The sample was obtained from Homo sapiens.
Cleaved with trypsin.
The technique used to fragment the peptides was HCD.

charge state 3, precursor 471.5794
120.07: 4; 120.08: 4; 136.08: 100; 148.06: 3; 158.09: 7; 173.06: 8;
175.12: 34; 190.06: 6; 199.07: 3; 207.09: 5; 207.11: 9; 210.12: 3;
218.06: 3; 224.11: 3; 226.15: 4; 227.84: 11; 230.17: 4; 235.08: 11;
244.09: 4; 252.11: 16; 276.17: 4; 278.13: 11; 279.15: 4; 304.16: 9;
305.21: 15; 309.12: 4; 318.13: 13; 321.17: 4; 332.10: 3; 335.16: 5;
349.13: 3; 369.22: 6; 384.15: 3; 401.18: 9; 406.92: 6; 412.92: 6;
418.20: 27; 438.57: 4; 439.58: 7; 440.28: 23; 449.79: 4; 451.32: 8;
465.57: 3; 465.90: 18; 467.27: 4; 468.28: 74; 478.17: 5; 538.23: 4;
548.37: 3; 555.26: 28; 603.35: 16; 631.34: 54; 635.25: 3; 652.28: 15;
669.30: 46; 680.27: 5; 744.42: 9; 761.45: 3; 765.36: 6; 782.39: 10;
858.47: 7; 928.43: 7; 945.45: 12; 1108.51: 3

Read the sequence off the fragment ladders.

Taking the precursor at m/z 471.5794 with its charge of 3+, we get a neutral mass of 1411.716 Da.

y ions: C-terminus first, starting mass water plus a proton (19.018):
y1 175.12: +156.10 = R
y2 304.16: +129.04 = E
y3 418.20: +114.04 = N
y4 555.26: +137.06 = H
y5 669.30: +114.04 = N
y6 782.39: +113.09 = L/I
y7 945.45: +163.06 = Y
Interval from the last y ion to the full peptide (MH+): 467.27 = Y with the terminal +304.21

The b series goes from the N-terminus, and its starting value is a proton (1.007):
b1 468.28: +467.27 = Y with the terminal +304.21
b2 631.34: +163.06 = Y
b3 744.42: +113.08 = L/I
b4 858.47: +114.05 = N

The spectrum is assigned to (+304.21)-YYINHNER, calculated mass 1411.717 Da. Telling L from I takes more than these masses.

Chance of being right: 99%
Interpreted peaks:
136.08  immonium Y
158.09  y1-NH3
175.12  y1
224.11  NH-CO internal
244.09  NE internal
252.11  NH internal
278.13  y4 2+
304.16  y2
305.21  whole tag
335.16  y5 2+
401.18  y3-NH3
418.20  y3
440.28  a1
465.57  parent-H2O 3+
465.90  parent-NH3 3+
468.28  b1
538.23  y4-NH3
555.26  y4
603.35  a2
631.34  b2
652.28  y5-NH3
669.30  y5
744.42  b3
765.36  y6-NH3
782.39  y6
858.47  b4
928.43  y7-NH3
945.45  y7